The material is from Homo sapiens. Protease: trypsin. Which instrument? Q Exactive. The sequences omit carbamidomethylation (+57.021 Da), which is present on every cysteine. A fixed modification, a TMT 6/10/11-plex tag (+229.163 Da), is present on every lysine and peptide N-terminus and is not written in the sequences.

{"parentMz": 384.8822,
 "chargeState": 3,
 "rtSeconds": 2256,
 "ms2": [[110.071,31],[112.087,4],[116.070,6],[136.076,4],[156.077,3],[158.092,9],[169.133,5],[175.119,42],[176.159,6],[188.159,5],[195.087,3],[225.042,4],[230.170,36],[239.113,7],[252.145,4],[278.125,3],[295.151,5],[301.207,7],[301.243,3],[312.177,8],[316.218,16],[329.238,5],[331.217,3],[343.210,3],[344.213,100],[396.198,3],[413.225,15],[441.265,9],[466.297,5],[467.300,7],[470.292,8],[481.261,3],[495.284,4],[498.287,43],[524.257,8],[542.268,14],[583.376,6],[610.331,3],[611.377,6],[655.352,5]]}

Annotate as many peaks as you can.
  175.119 y1
  312.177 y2
  413.225 y3
  542.268 y4
  655.352 y5
  344.213 b1
  441.265 b2
  498.287 b3
  158.092 y1-NH3
  295.151 y2-NH3
  396.198 y3-NH3
  524.257 y4-H2O
  481.261 b3-NH3
  316.218 a1
  470.292 a3
  239.113 int(TH)
  110.071 H immonium
  112.087 R-NH3 immonium
  230.170 tag ion

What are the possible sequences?
NPGLETHR
Posterior probability: 0.99

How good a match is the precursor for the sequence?
The expected m/z is 384.8823, making the error -0.2 ppm.

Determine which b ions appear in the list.
b1, b2 and b3.